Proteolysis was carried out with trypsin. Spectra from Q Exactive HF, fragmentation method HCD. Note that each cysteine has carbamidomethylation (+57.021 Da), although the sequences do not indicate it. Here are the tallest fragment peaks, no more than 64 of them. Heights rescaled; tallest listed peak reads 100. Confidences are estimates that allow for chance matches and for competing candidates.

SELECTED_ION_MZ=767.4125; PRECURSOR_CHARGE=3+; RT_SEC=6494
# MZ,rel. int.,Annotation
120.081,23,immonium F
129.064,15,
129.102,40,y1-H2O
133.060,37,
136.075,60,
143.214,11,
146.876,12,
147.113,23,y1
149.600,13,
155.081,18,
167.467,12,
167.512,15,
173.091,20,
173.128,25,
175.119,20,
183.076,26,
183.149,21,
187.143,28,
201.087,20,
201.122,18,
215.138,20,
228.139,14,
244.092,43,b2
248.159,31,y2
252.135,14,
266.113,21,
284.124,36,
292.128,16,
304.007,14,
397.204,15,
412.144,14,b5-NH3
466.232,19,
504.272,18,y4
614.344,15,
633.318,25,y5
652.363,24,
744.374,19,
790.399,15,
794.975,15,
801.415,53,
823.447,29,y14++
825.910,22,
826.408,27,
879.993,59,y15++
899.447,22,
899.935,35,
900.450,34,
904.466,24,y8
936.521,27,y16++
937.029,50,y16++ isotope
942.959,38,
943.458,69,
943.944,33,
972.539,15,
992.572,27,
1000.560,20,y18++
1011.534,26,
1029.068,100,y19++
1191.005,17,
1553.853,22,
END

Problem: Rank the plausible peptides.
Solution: DQGGALLFRPVELSALEQQTK
Estimated confidence: high
Could also be: none

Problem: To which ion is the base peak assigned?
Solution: The ion y19++ accounts for m/z 1029.068: the last 19 residues (GGALLFRPVELSALEQQTK), charge 2+.

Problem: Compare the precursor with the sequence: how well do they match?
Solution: Referenced to the computed m/z of 767.4130, the error is -0.7 ppm.

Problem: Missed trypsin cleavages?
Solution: None present.

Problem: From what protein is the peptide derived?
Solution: Uncharacterized protein (JAZ07_24795, A0A9E4N8T6, Candidatus Thiodiazotropha), residues 151 to 171.